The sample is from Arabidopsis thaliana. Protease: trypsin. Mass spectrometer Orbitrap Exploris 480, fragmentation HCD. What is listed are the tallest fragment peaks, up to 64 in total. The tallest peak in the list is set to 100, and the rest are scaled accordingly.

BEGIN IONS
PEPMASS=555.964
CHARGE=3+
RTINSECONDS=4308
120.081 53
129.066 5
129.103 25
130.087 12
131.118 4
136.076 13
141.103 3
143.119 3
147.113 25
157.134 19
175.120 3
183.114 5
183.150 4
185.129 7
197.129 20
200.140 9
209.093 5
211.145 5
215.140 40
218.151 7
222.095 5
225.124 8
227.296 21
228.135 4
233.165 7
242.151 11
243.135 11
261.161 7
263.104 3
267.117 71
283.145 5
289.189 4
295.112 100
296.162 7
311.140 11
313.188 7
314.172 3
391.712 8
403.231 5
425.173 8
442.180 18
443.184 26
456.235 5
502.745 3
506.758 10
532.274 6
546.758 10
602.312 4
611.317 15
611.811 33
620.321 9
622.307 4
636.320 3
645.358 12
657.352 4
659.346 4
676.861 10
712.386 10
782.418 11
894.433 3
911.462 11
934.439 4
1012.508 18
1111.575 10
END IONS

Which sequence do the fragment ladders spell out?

Since the precursor at m/z 555.964 has charge 3+, its neutral mass is 1664.870 Da.

The y ions, taken from the C-terminus, build up from water plus a proton (19.018):
y1 147.113: +128.095 = K
y2 218.151: +71.038 = A
y3 289.189: +71.038 = A
y4 403.231: +114.042 = N
y5 532.274: +129.043 = E
y6 645.358: +113.084 = L/I
y7 782.418: +137.060 = H
y8 911.462: +129.044 = E
y9 1012.508: +101.046 = T
y10 1111.575: +99.067 = V
Gap from the last y ion to MH+: 554.30 = residues not identified by this step

Beginning at a proton (1.007), read the b ions from the N-terminus:
b2 243.135: +242.128 = a mass that would fit E + L/I, or K + N
b3 314.172: +71.037 = A

Across the two ladders, b 314.172 to the complement of y 1111.575: 241.14 = a mass that would fit L/I + Q

The steps fix [gap 242.128]A[gap 241.14]VTEHLENAAK, where a mass stands for residues that they leave open. I and L are not distinguished.

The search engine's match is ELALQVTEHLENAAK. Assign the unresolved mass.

EL weighs 242.127, for the gap of 242.128.
LQ weighs 241.143, for the gap of 241.14.
Its calculated mass is 1664.873 Da, and the precursor gives 1664.870.

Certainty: 99%
Fragment annotation:
mz,ion
129.103,y(1)-H2O
130.087,y(1)-NH3
147.113,y(1)
200.140,y(2)-H2O
215.140,a(2)
218.151,y(2)
225.124,b(2)-H2O
243.135,b(2)
289.189,y(3)
296.162,b(3)-H2O
313.188,internal ALQ
314.172,b(3)
391.712,y(7)²⁺
403.231,y(4)
456.235,y(8)²⁺
506.758,y(9)²⁺
532.274,y(5)
611.317,y(11)-H2O²⁺
611.811,y(11)-NH3²⁺
620.321,y(11)²⁺
645.358,y(6)
676.861,y(12)²⁺
712.386,y(13)²⁺
782.418,y(7)
894.433,y(8)-NH3
911.462,y(8)
1012.508,y(9)
1111.575,y(10)